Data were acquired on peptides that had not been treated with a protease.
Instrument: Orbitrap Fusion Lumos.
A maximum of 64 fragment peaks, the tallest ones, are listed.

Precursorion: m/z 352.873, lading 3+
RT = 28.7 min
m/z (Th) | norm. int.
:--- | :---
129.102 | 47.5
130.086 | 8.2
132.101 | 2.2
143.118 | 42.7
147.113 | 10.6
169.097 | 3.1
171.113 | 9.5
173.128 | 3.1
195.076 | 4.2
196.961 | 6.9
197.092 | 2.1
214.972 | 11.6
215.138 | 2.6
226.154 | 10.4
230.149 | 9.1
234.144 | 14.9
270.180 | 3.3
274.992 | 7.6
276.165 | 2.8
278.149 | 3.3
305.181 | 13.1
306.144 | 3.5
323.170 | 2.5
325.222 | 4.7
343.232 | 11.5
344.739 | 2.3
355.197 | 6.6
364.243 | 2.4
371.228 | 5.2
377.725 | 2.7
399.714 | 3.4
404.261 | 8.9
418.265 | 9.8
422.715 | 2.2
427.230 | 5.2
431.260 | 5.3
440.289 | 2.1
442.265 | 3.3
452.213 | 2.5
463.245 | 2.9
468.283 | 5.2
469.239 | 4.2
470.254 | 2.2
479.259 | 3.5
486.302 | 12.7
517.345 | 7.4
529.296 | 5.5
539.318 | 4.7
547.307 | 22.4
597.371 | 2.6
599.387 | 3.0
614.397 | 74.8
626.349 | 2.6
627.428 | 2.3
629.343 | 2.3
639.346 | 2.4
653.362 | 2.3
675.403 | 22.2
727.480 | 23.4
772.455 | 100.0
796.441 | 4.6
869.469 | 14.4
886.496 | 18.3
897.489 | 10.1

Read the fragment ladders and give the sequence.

With m/z 352.873 and charge 3+, the precursor has a neutral mass of 1055.597 Da.

y fragments, read from the C-terminus, starting with one water and one proton (19.018):
y1 147.113: +128.095 = K
y2 234.144: +87.031 = S
y3 305.181: +71.037 = A
y4 418.265: +113.084 = L/I
y5 547.307: +129.042 = E
y6 675.403: +128.096 = K
y7 772.455: +97.052 = P
y8 886.496: +114.041 = N
How far from the last y ion to MH+? 170.11 = possibly A + V, or G + L/I

b series read N-terminus first; origin at a proton (1.007):
b2 171.113: +170.106 = possibly A + V, or G + L/I
b 639.346: +468.233 = an unresolved gap

These singly charged ions give only part of the sequence: (170.106 Da)NPKELASK. Leu and Ile weigh the same, so both are written L.

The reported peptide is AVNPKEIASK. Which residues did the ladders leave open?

The gap of 170.106 is AV, calculated 170.106.
Total: 1055.598 Da calculated, 1055.597 Da from the precursor.

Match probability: 99%
Fragment ions: 147.113: y1 | 234.144: y2 | 305.181: y3 | 418.265: y4 | 547.307: y5 | 675.403: y6 | 772.455: y7 | 886.496: y8 | 171.113: b2 | 639.346: b6 | 129.102: y1-H2O | 130.086: y1-NH3 | 529.296: y5-H2O | 377.725: y7-H2O++ | 869.469: y8-NH3 | 143.118: a2 | 226.154: internal-PK | 355.197: internal-PKE | 371.228: internal-KEI | 442.265: internal-KEIA | 468.283: internal-PKEI | 469.239: internal-NPKE | 539.318: internal-PKEIA | 626.349: internal-PKEIAS